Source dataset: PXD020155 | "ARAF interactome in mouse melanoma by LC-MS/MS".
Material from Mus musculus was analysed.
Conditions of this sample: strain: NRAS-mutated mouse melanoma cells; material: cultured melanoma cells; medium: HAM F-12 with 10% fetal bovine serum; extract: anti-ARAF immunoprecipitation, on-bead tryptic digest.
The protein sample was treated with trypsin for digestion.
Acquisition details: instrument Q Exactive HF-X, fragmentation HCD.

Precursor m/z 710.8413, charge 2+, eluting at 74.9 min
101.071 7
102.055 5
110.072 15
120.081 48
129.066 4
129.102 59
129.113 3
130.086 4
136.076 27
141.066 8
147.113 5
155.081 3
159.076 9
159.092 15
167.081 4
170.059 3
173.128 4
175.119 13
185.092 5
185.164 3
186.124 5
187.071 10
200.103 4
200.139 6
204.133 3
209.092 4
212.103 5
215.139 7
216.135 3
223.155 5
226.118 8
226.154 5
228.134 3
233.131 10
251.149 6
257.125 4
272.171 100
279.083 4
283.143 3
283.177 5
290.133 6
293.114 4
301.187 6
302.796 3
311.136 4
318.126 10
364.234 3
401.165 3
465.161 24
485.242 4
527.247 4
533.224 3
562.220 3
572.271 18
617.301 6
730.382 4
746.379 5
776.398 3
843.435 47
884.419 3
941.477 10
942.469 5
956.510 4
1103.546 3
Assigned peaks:
  175.119 y1
  272.171 y2
  746.379 y6
  843.435 y7
  956.510 y8
  1103.546 y9
  318.126 b2
  465.161 b3
  401.165 b3-CH4SO
  290.133 a2
  279.083 internal-MM[Oxidation]
  572.271 internal-PPYVD
  129.113 R immonium
  136.076 Y immonium
  159.092 W immonium
Sequences that fit:
#1 WMM[Oxidation]IPPYVDPR (99%)
PTMs: oxidation on M3 | Elemental formula: C66H97N15O16S2 | Error: +0.1 ppm | Explained intensity: 45% | Bonds covered: 6 of 10 | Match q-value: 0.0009 | From protein: Protein PRRC2A (Prrc2a, Q7TSC1) | Protein positions: 723-733 | Observed mass: 1419.668 Da